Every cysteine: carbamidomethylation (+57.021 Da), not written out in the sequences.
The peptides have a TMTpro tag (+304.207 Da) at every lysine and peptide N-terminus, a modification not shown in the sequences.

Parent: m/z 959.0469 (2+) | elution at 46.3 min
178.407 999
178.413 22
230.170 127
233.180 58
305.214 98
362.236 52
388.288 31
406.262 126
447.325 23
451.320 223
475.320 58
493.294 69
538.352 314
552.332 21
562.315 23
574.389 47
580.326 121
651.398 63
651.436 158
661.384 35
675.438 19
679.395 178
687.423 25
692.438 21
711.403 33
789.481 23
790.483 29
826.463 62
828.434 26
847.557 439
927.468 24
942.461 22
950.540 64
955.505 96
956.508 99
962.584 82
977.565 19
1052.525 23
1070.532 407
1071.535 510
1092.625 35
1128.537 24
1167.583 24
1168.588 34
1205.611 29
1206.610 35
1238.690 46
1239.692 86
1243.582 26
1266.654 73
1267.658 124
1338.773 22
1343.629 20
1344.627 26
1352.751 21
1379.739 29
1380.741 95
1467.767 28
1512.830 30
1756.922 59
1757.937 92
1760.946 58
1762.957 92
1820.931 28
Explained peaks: 451.320 -> y1, 538.352 -> y2, 651.436 -> y3, 847.557 -> y5, 962.584 -> y6, 1238.690 -> y8, 406.262 -> b1, 493.294 -> b2, 580.326 -> b3, 679.395 -> b4, 826.463 -> b5, 955.505 -> b6, 1070.532 -> b7, 1167.583 -> b8, 1266.654 -> b9, 1379.739 -> b10, 562.315 -> b3-18, 661.384 -> b4-18, 1052.525 -> b7-18, 552.332 -> a3, 651.398 -> a4, 950.540 -> p-17^2, 305.214 -> whole tag, 956.508 -> b6 M+1, 1071.535 -> b7 M+1, 1168.588 -> b8 M+1
Call: TSSVFEDPVISK, high
Elemental formula: C74[13C]14H143N15[15N]4O27
Monoisotopic mass: 1916.0752 Da
Matched intensity: 57%
Cleavages seen: 11 of 11
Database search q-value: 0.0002
Protein: Small ribosomal subunit protein uS7m (MRPS7, Q9Y2R9)
Residues: 82-93
Precursor neutral mass: 1916.079 Da
Order taken from the database: none

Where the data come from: This one is from Homo sapiens. Proteins were subjected to digestion with trypsin. The mass spectrometer used was Orbitrap Fusion Lumos, with HCD as the fragmentation method.